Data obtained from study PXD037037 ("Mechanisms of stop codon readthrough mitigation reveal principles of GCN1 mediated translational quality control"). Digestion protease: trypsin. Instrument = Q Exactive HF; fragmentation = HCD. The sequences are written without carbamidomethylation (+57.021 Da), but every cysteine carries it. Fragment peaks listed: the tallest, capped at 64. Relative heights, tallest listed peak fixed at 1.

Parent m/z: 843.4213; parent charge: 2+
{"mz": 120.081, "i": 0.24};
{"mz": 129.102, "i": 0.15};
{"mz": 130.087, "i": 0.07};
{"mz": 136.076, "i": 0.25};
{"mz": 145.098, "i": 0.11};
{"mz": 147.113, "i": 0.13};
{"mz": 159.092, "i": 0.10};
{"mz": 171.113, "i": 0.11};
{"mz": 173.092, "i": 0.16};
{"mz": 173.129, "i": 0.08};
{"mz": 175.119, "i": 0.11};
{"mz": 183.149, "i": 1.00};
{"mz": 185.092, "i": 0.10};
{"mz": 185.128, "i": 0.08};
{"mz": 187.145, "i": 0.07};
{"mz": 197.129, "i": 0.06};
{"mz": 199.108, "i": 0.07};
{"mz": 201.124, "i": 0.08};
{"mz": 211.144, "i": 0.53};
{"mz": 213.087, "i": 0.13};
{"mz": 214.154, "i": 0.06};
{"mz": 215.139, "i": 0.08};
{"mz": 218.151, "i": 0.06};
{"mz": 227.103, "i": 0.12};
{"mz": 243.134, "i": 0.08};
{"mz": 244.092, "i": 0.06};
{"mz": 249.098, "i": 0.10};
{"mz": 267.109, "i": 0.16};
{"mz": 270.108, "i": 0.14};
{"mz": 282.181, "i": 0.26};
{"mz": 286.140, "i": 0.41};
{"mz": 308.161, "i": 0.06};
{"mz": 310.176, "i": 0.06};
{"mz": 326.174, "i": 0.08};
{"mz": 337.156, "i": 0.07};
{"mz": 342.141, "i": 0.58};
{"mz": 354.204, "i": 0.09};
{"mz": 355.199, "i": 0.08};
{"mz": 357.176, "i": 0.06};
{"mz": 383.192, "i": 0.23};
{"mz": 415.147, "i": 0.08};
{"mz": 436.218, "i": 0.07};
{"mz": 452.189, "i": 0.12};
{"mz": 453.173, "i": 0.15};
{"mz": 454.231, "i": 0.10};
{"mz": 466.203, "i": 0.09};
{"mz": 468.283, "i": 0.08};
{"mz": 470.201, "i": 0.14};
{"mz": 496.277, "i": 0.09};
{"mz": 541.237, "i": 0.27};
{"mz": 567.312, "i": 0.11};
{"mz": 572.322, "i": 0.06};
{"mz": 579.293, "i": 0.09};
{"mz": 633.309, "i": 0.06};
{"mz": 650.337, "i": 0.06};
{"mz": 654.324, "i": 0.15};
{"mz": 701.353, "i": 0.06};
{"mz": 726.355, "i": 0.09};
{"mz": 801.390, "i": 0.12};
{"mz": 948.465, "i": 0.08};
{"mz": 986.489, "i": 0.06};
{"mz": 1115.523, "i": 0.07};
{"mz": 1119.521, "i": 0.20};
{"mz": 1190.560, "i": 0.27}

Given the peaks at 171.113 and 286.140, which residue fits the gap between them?
The match is aspartate (D): gap 115.027, residue mass 115.027.

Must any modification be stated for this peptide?
No, none to report.

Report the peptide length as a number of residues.
Its length is 16 residues.

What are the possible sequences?
LGDPIAGNFFLAQHEG [99%]

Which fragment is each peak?
y3 (342.141), y4 (470.201), y5 (541.237), y6 (654.324), y7 (801.390), y8 (948.465), y10 (1119.521), y11 (1190.560), b2 (171.113), b3 (286.140), b4 (383.192), b5 (496.277), b6 (567.312), y4-H2O (452.189), y4-NH3 (453.173), a4 (355.199), a5 (468.283), internal GDP (270.108), internal PIA (282.181), internal DPI (326.174), internal AQHE (466.203), Imm-F (120.081)

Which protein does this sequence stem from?
Phosphatidylethanolamine-binding protein (CELE_Y69E1A.5, Q9XW37, Caenorhabditis elegans), residues 157 to 172.

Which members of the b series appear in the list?
b2, b3, b4, b5 and b6.

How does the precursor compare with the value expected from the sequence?
Theory gives m/z 843.4177; the error is then +4.2 ppm.